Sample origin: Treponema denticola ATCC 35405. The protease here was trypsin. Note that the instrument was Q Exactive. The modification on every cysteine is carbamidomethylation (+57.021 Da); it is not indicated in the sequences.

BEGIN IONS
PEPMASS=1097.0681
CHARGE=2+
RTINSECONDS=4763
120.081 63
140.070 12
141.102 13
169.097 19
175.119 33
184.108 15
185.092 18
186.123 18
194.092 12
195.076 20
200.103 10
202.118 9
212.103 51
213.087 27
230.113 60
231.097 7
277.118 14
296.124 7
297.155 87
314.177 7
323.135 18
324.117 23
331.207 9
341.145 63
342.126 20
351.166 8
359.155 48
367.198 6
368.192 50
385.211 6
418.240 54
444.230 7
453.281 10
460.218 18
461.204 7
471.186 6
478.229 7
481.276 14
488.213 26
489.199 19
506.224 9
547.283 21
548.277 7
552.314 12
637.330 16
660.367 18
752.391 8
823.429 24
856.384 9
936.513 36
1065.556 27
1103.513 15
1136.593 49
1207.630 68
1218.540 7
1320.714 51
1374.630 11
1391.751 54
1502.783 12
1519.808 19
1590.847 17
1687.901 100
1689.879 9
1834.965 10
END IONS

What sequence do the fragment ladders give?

The 2+ precursor at m/z 1097.0681 corresponds to a neutral mass of 2192.122 Da.

y ladder, starting at 19.018 for water plus a proton, read from the C-terminus:
y1 175.119: +156.101 = R
y ion 331.207: +156.088 = a gap that could be R, or G + V
y ion 418.240: +87.033 = S
y ion 547.283: +129.043 = E
y ion 660.367: +113.084 = L/I
y ion 823.429: +163.062 = Y
y ion 936.513: +113.084 = L/I
y ion 1065.556: +129.043 = E
y ion 1136.593: +71.037 = A
y ion 1207.630: +71.037 = A
y ion 1320.714: +113.084 = L/I
y ion 1391.751: +71.037 = A
y ion 1519.808: +128.057 = Q
y ion 1590.847: +71.039 = A
y ion 1687.901: +97.054 = P
y ion 1834.965: +147.064 = F
Remaining mass between the last y ion and MH+: 358.16 = a gap that this step does not resolve

Reading from the N-terminal end, the b series starts at a proton (1.007):
b2 230.113: +229.106 = a gap that could be Q + T
b3 359.155: +129.042 = E
b4 506.224: +147.069 = F

From these steps alone: {229.106}EFPAQALAAELYLES{156.088}R. L is written for L/I.

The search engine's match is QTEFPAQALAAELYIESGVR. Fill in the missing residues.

229.106: QT, 229.106 by calculation
156.088: GV, 156.090 by calculation
The whole peptide comes to 2192.111 Da, against 2192.122 measured.

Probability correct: 0.99
Fragment ions: immonium F (120.08), int PA-CO (141.10), int PA (169.10), y1 (175.12), int AQ (200.10), a2 (202.12), b2-H2O (212.10), b2-NH3 (213.09), b2 (230.11), int TE (231.10), int EF (277.12), int PAQ (297.16), y3 (331.21), b3-H2O (341.15), b3-NH3 (342.13), b3 (359.16), int PAQA (368.19), int LAAE (385.21), y4 (418.24), a4 (478.23), int PAQAL (481.28), b4-H2O (488.21), b4-NH3 (489.20), b4 (506.22), y5 (547.28), int PAQALA (552.31), y6 (660.37), y7 (823.43), b8-NH3 (856.38), y8 (936.51), y9 (1065.56), y10 (1136.59), y11 (1207.63), y12 (1320.71), y13 (1391.75), y14-NH3 (1502.78), y14 (1519.81), y15 (1590.85), y16 (1687.90), y17 (1834.97)